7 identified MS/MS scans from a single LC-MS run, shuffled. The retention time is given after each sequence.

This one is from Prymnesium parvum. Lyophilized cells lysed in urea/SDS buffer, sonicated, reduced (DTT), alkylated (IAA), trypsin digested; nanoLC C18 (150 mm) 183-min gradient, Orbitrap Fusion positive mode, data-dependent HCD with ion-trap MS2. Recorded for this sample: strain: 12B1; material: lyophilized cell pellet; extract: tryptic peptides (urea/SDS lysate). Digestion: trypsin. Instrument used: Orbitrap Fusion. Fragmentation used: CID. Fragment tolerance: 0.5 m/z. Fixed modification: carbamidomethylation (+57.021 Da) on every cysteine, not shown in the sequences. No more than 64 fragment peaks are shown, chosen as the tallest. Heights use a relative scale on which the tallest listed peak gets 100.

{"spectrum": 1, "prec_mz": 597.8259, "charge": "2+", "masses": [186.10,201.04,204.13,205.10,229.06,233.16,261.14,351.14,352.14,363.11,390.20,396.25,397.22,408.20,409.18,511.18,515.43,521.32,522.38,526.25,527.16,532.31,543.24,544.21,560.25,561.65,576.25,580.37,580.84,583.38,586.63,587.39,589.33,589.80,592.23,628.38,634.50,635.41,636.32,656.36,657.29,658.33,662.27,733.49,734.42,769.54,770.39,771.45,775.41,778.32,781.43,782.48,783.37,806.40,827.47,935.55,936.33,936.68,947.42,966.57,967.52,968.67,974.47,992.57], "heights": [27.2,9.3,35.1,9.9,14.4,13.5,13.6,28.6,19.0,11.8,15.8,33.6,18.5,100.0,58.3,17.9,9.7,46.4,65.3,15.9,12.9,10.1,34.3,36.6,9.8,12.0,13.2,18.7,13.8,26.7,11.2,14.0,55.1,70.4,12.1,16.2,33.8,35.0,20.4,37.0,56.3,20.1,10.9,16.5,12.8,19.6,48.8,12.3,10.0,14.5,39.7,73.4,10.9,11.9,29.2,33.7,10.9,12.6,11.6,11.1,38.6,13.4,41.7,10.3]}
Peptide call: EVGQFLLGFGK
Estimated confidence: 0.99
Peak assignments: 186.10 is y2-H2O | 201.04 is a2 | 204.13 is y2 | 229.06 is b2 | 261.14 is y5^2+ | 351.14 is y3 | 390.20 is y4-H2O | 396.25 is b4-H2O | 408.20 is y4 | 521.32 is y5 | 543.24 is b5-H2O | 544.21 is b5-NH3 | 589.80 is parent-NH3^2+ | 634.50 is y6 | 656.36 is b6-H2O | 657.29 is b6-NH3 | 658.33 is b6-NH3 isotope | 770.39 is b7-NH3 | 771.45 is b7-NH3 isotope | 781.43 is y7 | 827.47 is b8-NH3 | 966.57 is y9 | 974.47 is b9-NH3
Recorded at 101.8 min

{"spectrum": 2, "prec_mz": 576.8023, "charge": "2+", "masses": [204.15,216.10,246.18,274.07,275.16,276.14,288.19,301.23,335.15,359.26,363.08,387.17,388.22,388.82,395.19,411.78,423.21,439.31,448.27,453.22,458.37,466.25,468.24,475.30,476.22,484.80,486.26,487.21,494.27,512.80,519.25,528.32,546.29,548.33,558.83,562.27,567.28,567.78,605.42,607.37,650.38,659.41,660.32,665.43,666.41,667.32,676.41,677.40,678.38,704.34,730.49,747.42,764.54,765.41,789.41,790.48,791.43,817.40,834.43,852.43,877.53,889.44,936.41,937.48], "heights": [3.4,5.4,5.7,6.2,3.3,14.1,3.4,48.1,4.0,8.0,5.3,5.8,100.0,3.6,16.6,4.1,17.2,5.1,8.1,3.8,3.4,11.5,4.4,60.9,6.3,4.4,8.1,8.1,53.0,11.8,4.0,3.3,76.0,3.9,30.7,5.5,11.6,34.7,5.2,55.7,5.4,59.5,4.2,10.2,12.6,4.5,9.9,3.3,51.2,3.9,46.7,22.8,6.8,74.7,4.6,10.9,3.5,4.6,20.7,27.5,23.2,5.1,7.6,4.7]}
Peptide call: AGFFAIASSPGK
Estimated confidence: 0.99
Peak assignments: 204.15 is y2 | 276.14 is b3 | 301.23 is y3 | 388.22 is y4 | 395.19 is a4 | 423.21 is b4 | 439.31 is y9^2+ | 466.25 is a5 | 475.30 is y5 | 494.27 is b5 | 512.80 is y10^2+ | 528.32 is y6-H2O | 546.29 is y6 | 567.78 is parent-H2O^2+ | 607.37 is b6 | 650.38 is a7 | 659.41 is y7 | 678.38 is b7 | 730.49 is y8 | 747.42 is b8-H2O | 765.41 is b8 | 834.43 is b9-H2O | 852.43 is b9 | 877.53 is y9
Recorded at 79.6 min

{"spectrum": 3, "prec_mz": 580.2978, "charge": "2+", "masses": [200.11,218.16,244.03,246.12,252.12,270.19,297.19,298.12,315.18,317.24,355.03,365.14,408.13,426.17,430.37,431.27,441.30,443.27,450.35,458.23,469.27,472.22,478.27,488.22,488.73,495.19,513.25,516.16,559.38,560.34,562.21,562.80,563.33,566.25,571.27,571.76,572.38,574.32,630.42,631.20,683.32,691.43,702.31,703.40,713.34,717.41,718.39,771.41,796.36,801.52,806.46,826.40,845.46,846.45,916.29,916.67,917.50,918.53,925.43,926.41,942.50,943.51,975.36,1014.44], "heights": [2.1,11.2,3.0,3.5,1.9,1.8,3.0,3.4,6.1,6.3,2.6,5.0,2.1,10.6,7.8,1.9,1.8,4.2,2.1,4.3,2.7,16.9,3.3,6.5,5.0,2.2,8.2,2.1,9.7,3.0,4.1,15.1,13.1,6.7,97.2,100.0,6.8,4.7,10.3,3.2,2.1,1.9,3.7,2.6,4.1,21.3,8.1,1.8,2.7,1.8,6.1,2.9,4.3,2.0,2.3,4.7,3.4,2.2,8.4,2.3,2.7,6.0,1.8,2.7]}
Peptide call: QDAQSAELVAK
Estimated confidence: 0.99
Peak assignments: 200.11 is y2-H2O | 218.16 is y2 | 244.03 is b2 | 297.19 is b3-H2O | 298.12 is b3-NH3 | 315.18 is b3 | 317.24 is y3 | 426.17 is b4-NH3 | 430.37 is y4 | 431.27 is y4 isotope | 443.27 is b4 | 513.25 is b5-NH3 | 559.38 is y5 | 560.34 is y5 isotope | 571.76 is parent-H2O^2+ | 630.42 is y6 | 702.31 is a7 | 713.34 is b7-NH3 | 717.41 is y7 | 718.39 is y7 isotope | 826.40 is b8-NH3 | 845.46 is y8 | 846.45 is y8 isotope | 916.67 is y9 | 917.50 is y9 isotope | 925.43 is b9-NH3 | 926.41 is b9-NH3 isotope | 942.50 is b9
Recorded at 29.8 min

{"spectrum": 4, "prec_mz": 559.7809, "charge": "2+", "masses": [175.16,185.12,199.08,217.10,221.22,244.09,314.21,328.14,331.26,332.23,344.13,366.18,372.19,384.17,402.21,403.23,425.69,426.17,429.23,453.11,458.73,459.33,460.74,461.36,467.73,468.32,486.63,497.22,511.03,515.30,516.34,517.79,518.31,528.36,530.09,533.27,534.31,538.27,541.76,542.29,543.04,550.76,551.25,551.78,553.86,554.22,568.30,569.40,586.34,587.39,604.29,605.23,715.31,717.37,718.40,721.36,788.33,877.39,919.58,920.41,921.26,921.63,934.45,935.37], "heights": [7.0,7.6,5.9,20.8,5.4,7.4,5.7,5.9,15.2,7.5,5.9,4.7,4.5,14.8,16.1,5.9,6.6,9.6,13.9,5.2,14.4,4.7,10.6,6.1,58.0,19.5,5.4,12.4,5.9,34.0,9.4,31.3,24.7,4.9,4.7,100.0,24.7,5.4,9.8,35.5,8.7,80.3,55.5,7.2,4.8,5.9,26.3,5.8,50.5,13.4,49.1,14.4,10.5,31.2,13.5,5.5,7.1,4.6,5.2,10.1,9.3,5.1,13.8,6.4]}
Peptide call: SAATALAPCTR
Estimated confidence: 0.99
Peak assignments: 175.16 is y1 | 331.26 is b4 | 384.17 is b5-H2O | 402.21 is b5 | 403.23 is b5 isotope | 497.22 is b6-H2O | 515.30 is b6 | 516.34 is b6 isotope | 533.27 is y4 | 534.31 is y4 isotope | 550.76 is parent-H2O^2+ | 568.30 is b7-H2O | 569.40 is b7-H2O isotope | 586.34 is b7 | 587.39 is b7 isotope | 604.29 is y5 | 605.23 is y5 isotope | 717.37 is y6 | 718.40 is y6 isotope | 788.33 is y7
Recorded at 35.1 min

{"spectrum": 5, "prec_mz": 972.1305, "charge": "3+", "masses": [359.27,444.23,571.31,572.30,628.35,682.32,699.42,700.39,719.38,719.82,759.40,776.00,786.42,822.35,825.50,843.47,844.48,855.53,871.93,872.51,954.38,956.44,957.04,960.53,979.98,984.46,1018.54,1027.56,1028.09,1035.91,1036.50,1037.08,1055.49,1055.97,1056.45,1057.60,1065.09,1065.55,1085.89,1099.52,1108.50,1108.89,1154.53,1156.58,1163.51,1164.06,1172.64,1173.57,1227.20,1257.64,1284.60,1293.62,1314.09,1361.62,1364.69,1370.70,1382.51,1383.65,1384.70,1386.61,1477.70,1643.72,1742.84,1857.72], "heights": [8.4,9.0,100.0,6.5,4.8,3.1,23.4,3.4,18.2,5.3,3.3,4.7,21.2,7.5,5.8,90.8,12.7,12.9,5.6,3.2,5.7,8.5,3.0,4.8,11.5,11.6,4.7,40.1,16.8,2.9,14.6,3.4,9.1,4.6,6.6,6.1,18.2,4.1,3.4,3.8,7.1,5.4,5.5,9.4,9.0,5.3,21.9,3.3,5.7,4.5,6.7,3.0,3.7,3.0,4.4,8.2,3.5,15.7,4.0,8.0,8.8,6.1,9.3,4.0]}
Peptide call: SLQDPSGGLEATTEQEVDTLGSQPDALR
Estimated confidence: 0.99
Peak assignments: 359.27 is y3 | 444.23 is b4 | 571.31 is y5 | 572.30 is y5 isotope | 628.35 is b6 | 682.32 is y6-NH3 | 699.42 is y6 | 700.39 is y6 isotope | 786.42 is y7 | 822.35 is b16^2+ | 825.50 is y8-H2O | 843.47 is y8 | 844.48 is y8 isotope | 855.53 is b9 | 871.93 is b17^2+ | 956.44 is y9 or a10 | 957.04 is y18-H2O^2+ | 979.98 is b19^2+ | 984.46 is b10 | 1027.56 is b20-H2O^2+ or a11 | 1036.50 is b20^2+ | 1055.49 is b11 | 1055.97 is b21-H2O^2+ | 1065.09 is b21^2+ | 1099.52 is b22-H2O^2+ | 1108.50 is b22^2+ | 1154.53 is y11-H2O | 1156.58 is b12 | 1163.51 is b23-H2O^2+ | 1172.64 is y11 | 1173.57 is y11 isotope | 1227.20 is y24-H2O^2+ | 1257.64 is b13 | 1284.60 is y25-H2O^2+ | 1293.62 is y25^2+ | 1314.09 is b26^2+ | 1361.62 is b27-H2O^2+ | 1370.70 is b27^2+ | 1383.65 is y13-NH3 | 1384.70 is y13-NH3 isotope | 1386.61 is b14 | 1643.72 is b16 | 1742.84 is b17 | 1857.72 is b18
Recorded at 105.0 min

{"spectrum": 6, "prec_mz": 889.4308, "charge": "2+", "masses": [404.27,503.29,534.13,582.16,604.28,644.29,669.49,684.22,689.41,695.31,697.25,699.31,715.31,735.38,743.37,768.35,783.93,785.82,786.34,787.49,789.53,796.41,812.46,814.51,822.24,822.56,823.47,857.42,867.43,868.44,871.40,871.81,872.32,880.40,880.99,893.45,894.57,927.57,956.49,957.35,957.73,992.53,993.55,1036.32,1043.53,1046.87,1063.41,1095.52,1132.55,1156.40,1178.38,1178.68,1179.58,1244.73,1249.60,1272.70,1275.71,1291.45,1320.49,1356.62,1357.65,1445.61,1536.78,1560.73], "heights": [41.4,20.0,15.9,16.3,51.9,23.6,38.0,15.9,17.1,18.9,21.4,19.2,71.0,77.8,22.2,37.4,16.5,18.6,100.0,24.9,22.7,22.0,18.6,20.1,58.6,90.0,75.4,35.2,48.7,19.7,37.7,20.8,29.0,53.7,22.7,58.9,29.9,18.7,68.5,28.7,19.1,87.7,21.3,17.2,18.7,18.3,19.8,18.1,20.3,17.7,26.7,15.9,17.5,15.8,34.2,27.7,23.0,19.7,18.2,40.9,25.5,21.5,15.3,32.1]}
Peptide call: AAVSEAADAVASMTVADAK
Estimated confidence: 0.99
Peak assignments: 404.27 is y4 | 503.29 is y5 | 604.28 is y6 | 697.25 is b8-H2O | 715.31 is b8 | 735.38 is y7 | 768.35 is b9-H2O | 786.34 is b9 | 787.49 is b9 isotope | 822.56 is y8 | 867.43 is b10-H2O | 868.44 is b10-H2O isotope | 880.40 is parent-H2O^2+ | 893.45 is y9 | 894.57 is y9 isotope | 956.49 is b11 | 957.35 is b11 isotope | 992.53 is y10 | 993.55 is y10 isotope | 1043.53 is b12 | 1063.41 is y11 | 1178.68 is y12 | 1249.60 is y13 | 1275.71 is b14 | 1356.62 is b15-H2O | 1357.65 is b15-H2O isotope | 1445.61 is b16 | 1536.78 is y16 | 1560.73 is b17
Recorded at 89.8 min

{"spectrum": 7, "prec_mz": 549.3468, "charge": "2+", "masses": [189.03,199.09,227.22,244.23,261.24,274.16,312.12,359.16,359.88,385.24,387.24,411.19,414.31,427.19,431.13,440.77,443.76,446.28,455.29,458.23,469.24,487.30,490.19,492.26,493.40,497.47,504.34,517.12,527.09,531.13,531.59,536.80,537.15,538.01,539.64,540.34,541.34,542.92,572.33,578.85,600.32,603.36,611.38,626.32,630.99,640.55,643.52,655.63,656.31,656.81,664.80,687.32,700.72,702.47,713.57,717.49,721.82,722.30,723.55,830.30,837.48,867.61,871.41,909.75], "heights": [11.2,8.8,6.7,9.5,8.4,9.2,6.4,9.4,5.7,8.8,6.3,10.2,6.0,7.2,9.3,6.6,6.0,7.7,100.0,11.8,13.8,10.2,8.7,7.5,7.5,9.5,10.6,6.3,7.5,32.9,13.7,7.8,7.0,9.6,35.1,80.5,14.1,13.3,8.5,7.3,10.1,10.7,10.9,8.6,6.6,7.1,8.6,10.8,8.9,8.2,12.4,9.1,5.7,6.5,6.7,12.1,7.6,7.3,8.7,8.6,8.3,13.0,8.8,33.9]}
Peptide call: STPVILLLNK
Estimated confidence: 0.99
Peak assignments: 189.03 is b2 | 261.24 is y2 | 385.24 is b4 | 455.29 is y8^2+ | 469.24 is y4-H2O | 487.30 is y4 | 540.34 is parent-H2O^2+ | 600.32 is y5 | 611.38 is b6 | 713.57 is y6 | 837.48 is b8 | 909.75 is y8
Recorded at 87.2 min